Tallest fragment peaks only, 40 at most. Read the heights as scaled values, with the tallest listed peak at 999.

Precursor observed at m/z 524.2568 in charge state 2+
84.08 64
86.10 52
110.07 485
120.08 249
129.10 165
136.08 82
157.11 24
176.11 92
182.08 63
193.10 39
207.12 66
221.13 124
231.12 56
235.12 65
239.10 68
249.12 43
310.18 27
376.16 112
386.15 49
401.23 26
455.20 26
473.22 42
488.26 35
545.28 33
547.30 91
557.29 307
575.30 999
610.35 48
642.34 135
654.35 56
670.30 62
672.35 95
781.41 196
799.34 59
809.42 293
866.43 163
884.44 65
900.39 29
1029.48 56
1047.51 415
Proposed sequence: RMISSPHGY
Confidence: high
Modifications: none
Formula: C45H70N14O13S
Mass error: +2.2 ppm
Share of listed intensity explained: 63%
Bonds covered: 6 of 8
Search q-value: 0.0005
Source protein: DDB1- and CUL4-associated factor 10 (DCAF10, Q5QP82)
Protein positions: 485-493
Taxon: Homo sapiens
Observed mass: 1046.499 Da
Order not shown by the fragments: R1-I3
Annotated peaks: 575.30 = b5, 110.07 = Imm-H, 1047.51 = parent, 557.29 = b5-H2O, 866.43 = b8, 376.16 = y3, 672.35 = b6, 547.30 = a5, 136.08 = Imm-Y, 239.10 = y2, 207.12 = int PH-CO, 235.12 = int PH, 182.08 = y1, 654.35 = b6-H2O, 86.10 = Imm-L/I, 473.22 = y4, 488.26 = b4, 401.23 = b3, 455.20 = y4-H2O

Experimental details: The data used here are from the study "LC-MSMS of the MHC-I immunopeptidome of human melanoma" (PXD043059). Origin (species): Homo sapiens. Conditions of this sample: extract: MHC class I immunoprecipitated peptides. These peptides were analyzed without prior protease digestion. Instrument for these spectra: orbitrap.